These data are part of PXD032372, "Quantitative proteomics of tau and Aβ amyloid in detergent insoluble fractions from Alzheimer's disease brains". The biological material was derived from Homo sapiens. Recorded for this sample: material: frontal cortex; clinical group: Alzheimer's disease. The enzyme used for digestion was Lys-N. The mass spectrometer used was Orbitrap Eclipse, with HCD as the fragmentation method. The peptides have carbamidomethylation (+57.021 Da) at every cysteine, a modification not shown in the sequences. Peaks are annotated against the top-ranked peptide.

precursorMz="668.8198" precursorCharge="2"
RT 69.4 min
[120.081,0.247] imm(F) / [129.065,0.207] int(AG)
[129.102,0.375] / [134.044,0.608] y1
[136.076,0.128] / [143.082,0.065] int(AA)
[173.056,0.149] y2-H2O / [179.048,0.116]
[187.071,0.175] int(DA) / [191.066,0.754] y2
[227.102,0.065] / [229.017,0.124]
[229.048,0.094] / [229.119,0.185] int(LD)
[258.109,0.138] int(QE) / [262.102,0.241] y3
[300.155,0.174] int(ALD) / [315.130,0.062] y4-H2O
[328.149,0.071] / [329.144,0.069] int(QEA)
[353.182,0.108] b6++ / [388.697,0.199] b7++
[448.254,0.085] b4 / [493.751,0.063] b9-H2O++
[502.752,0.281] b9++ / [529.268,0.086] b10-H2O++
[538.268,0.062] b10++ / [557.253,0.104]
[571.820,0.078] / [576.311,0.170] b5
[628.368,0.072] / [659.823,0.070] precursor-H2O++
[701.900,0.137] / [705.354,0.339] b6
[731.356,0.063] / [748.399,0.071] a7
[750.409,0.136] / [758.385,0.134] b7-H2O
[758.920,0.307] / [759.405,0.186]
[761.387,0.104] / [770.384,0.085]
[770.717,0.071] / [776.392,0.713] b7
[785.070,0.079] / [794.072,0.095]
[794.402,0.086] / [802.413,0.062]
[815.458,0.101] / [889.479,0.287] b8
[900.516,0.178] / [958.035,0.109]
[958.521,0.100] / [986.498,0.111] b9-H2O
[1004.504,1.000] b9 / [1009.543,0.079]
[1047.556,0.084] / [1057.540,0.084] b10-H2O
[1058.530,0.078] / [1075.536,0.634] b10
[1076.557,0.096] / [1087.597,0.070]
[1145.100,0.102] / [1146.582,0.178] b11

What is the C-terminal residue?
Aspartate (D).

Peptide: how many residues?
Residues: 13.

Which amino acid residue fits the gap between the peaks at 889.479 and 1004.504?
Observed difference: 115.025. Matching residue: aspartate (D). Residue mass: 115.027.

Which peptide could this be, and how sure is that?
1. KTAFQEALDAAGD, probability 0.99

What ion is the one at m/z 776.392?
m/z 776.392 is identified as b7, representing the first 7 residues (KTAFQEA), charge 1+.

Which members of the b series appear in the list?
b4, b5, b6, b7, b8, b9, b10 and b11.

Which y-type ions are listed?
y1, y2 and y3.